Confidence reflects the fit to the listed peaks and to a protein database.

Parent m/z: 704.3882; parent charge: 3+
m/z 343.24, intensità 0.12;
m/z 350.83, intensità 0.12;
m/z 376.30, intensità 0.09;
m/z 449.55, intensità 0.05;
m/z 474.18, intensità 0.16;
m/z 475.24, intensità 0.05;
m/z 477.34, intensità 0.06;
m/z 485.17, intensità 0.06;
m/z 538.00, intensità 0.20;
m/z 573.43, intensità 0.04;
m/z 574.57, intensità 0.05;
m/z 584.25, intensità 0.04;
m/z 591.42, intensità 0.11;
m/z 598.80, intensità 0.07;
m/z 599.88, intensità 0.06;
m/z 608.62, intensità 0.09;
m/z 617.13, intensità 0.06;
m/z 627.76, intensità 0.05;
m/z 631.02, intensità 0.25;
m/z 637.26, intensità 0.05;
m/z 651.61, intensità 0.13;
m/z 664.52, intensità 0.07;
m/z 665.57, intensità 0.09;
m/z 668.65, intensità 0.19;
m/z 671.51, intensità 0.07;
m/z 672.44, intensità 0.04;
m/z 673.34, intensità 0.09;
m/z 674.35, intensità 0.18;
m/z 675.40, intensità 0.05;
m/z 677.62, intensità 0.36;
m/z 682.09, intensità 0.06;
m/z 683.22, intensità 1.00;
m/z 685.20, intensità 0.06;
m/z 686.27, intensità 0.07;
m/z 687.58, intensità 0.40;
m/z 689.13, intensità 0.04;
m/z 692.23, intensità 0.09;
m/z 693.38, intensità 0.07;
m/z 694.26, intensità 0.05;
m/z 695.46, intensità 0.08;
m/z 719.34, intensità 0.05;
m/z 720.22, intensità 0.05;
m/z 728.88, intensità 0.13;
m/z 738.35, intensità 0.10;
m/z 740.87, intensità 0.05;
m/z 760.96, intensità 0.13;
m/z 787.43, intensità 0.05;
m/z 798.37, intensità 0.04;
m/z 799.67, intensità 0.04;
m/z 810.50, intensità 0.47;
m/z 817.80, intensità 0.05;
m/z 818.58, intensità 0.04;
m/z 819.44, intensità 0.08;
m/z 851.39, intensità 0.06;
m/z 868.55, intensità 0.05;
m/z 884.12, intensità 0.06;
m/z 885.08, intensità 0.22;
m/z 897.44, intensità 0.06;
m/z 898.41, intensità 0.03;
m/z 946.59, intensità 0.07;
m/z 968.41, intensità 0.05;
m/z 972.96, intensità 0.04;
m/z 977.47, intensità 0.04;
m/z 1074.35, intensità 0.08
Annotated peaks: {"376.30": "y1", "477.34": "y2", "591.42": "y3", "738.35": "y4", "851.39": "y5", "350.83": "b4(2+)", "946.59": "b6", "474.18": "b6(2+)", "538.00": "b7(2+)", "631.02": "b8(2+)", "687.58": "b9(2+)", "760.96": "b10(2+)", "868.55": "b12(2+)", "573.43": "y3-H2O", "683.22": "b4-NH3"}
Potential peptides:
#1 [TMT6plex]-RAQDFVQWLM[Oxidation]NTK[TMT6plex] 0.99
Modifications: a TMT 6/10/11-plex tag on the N-terminus, oxidation on M10 and a TMT 6/10/11-plex tag on K13
Theoretical neutral mass: 2110.1399 Da
Error: +1.3 ppm
Share of listed intensity explained: 41%
Source protein: Pro-glucagon (GCG, P01275)
Location: 70-82
Organism: Homo sapiens
Measured neutral mass: 2110.143 Da

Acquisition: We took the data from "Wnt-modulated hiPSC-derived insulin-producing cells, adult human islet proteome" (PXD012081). The sample is from Homo sapiens. Sample details: run type: fraction series; material: hiPSC-derived pancreatic endocrine cells and adult pancreatic islets (mixed in TMT pool); extract: basic pH reversed-phase peptide fraction. Protease: trypsin. Instrument: Orbitrap Fusion; fragmentation: CID. MS2 resolution: low (0.5 m/z tolerance).